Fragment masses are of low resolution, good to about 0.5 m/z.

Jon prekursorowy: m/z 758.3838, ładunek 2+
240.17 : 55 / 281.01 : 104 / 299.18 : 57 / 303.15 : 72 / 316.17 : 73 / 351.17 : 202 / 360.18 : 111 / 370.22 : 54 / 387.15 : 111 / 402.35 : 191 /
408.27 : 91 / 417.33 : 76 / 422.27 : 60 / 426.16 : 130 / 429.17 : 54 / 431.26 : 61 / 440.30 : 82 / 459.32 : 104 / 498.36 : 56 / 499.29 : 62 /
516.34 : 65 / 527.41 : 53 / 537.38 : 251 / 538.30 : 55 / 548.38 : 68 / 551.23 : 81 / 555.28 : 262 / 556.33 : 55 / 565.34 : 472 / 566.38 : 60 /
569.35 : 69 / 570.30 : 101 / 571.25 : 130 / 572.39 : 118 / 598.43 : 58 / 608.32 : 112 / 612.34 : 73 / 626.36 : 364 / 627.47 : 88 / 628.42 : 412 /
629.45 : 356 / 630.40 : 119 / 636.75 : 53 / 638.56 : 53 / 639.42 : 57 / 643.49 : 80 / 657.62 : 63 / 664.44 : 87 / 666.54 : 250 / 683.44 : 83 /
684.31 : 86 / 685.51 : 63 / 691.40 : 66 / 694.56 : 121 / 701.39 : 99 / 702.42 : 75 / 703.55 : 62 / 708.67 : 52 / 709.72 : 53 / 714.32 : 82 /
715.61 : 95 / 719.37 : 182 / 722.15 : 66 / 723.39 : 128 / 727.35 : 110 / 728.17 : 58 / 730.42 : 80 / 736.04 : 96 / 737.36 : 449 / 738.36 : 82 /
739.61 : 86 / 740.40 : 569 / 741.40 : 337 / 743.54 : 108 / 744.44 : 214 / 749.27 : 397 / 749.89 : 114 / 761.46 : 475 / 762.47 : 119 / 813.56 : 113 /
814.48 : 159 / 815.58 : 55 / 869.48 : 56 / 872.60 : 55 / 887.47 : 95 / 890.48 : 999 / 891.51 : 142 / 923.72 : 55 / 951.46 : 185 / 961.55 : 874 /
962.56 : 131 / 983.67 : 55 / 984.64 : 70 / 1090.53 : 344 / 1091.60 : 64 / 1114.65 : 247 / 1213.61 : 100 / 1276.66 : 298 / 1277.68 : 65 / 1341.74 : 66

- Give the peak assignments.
  y2 +QR = 303.15, y3 +V = 402.35, y4 +Y = 565.34, y5 +V = 664.44, y6 +P = 761.46, y7 +E = 890.48, y8 +A = 961.55, y9 +E = 1090.53, y10 +W = 1276.66, b2 +[Ammonia-loss]-QK = 240.17, b3 +W = 426.16, b4 +E = 555.28, b5 +A = 626.36, b8 +EPV = 951.46, b9 +Y = 1114.65, b10 +V = 1213.61, b11 +Q = 1341.74, y4-NH3 = 548.38, y6-NH3 = 744.44, b3-H2O = 408.27, b5-H2O = 608.32, b6-H2O = 737.36, a4 = 527.41, a5 = 598.43, a6 = 727.35, prec-H2O 2+ = 749.27, b4 13C = 556.33, y4 13C = 566.38, b5 13C = 627.47, y6 13C = 762.47, y7 13C = 891.51, y8 13C = 962.56, y9 13C = 1091.60, y10 13C = 1277.68

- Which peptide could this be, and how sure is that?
  1) [Ammonia-loss]-QKWEAEPVYVQR | firm

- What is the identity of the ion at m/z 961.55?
  The peak at m/z 961.55 comes from y8, that is, the last 8 residues (AEPVYVQR), charge 1+.